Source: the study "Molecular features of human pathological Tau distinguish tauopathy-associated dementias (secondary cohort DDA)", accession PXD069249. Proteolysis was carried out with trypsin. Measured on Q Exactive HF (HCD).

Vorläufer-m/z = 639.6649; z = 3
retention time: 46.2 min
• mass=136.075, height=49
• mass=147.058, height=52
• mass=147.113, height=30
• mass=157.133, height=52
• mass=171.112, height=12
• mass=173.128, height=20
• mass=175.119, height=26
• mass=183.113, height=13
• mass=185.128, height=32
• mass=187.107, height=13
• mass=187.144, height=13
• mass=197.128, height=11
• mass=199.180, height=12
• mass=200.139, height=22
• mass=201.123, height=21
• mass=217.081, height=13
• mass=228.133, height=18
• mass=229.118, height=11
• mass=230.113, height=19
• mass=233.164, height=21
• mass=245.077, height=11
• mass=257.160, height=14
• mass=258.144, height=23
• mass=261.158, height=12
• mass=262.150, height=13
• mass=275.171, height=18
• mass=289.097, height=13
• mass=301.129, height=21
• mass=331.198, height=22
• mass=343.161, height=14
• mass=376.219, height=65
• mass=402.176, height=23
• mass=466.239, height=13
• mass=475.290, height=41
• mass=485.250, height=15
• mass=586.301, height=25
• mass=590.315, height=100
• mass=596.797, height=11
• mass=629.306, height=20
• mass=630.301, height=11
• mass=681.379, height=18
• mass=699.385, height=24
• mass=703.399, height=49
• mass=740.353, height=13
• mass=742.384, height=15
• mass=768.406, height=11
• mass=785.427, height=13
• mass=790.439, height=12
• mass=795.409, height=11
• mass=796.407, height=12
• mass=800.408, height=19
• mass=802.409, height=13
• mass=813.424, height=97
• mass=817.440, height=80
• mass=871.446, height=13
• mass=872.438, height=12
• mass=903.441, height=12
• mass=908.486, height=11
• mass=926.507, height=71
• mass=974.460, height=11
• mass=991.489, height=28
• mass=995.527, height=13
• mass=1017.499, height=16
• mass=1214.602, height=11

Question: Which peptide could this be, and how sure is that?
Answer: AIYHTLNLC(pam)NIDVTQK - very likely, 90%

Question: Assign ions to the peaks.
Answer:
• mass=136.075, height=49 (Imm-Y)
• mass=147.058, height=52 (unassigned)
• mass=147.113, height=30 (y1+)
• mass=157.133, height=52 (a2+)
• mass=171.112, height=12 (unassigned)
• mass=173.128, height=20 (internal VT-CO)
• mass=175.119, height=26 (unassigned)
• mass=183.113, height=13 (internal VT-H2O)
• mass=185.128, height=32 (b2+)
• mass=187.107, height=13 (unassigned)
• mass=187.144, height=13 (unassigned)
• mass=197.128, height=11 (unassigned)
• mass=199.180, height=12 (unassigned)
• mass=200.139, height=22 (internal LN-CO)
• mass=201.123, height=21 (internal VT)
• mass=217.081, height=13 (unassigned)
• mass=228.133, height=18 (internal LN)
• mass=229.118, height=11 (internal ID)
• mass=230.113, height=19 (internal TQ)
• mass=233.164, height=21 (unassigned)
• mass=245.077, height=11 (unassigned)
• mass=257.160, height=14 (y2-H2O+)
• mass=258.144, height=23 (y2-NH3+)
• mass=261.158, height=12 (unassigned)
• mass=262.150, height=13 (unassigned)
• mass=275.171, height=18 (y2+)
• mass=289.097, height=13 (internal C(pam)N)
• mass=301.129, height=21 (internal YH)
• mass=331.198, height=22 (unassigned)
• mass=343.161, height=14 (internal NID)
• mass=376.219, height=65 (y3+)
• mass=402.176, height=23 (internal YHT)
• mass=466.239, height=13 (internal HTLN)
• mass=475.290, height=41 (y4+)
• mass=485.250, height=15 (b4+)
• mass=586.301, height=25 (b5+)
• mass=590.315, height=100 (y5+)
• mass=596.797, height=11 (unassigned)
• mass=629.306, height=20 (unassigned)
• mass=630.301, height=11 (unassigned)
• mass=681.379, height=18 (unassigned)
• mass=699.385, height=24 (b6+)
• mass=703.399, height=49 (y6+)
• mass=740.353, height=13 (unassigned)
• mass=742.384, height=15 (unassigned)
• mass=768.406, height=11 (unassigned)
• mass=785.427, height=13 (a7+)
• mass=790.439, height=12 (unassigned)
• mass=795.409, height=11 (b7-H2O+)
• mass=796.407, height=12 (b7-H2O+ 13C)
• mass=800.408, height=19 (y7-NH3+)
• mass=802.409, height=13 (unassigned)
• mass=813.424, height=97 (b7+)
• mass=817.440, height=80 (y7+)
• mass=871.446, height=13 (unassigned)
• mass=872.438, height=12 (unassigned)
• mass=903.441, height=12 (unassigned)
• mass=908.486, height=11 (unassigned)
• mass=926.507, height=71 (b8+)
• mass=974.460, height=11 (y8-NH3+)
• mass=991.489, height=28 (y8+)
• mass=995.527, height=13 (unassigned)
• mass=1017.499, height=16 (unassigned)
• mass=1214.602, height=11 (b10+)

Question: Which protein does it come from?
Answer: V-type proton ATPase 116 kDa subunit a 1 (ATP6V0A1, Q93050), residues 302 to 317.